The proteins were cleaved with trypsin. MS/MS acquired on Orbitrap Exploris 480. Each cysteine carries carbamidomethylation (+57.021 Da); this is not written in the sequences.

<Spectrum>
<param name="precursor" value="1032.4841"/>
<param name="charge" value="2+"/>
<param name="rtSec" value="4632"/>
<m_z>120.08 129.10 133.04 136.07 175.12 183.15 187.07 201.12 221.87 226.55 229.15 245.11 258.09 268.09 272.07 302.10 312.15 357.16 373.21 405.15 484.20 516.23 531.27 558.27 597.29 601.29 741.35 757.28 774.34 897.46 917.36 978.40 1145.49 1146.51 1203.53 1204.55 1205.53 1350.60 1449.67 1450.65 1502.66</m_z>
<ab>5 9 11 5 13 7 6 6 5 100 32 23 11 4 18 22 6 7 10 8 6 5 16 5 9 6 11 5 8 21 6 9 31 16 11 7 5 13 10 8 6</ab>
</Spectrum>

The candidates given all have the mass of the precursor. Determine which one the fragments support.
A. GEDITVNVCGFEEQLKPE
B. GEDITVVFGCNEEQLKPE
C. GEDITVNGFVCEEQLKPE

The peptide is GEDITVVFGCNEEQLKPE (B).

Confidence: near certain
Fragment matches: 120.08 = F immonium | 133.04 = C(cam) immonium | 187.07 = b2 | 245.11 = y2 | 302.10 = b3 | 373.21 = y3 | 516.23 = b5 | 597.29 = b6-H2O | 1146.51 = y9 | 1203.53 = y10 | 1350.60 = y11 | 1449.67 = y12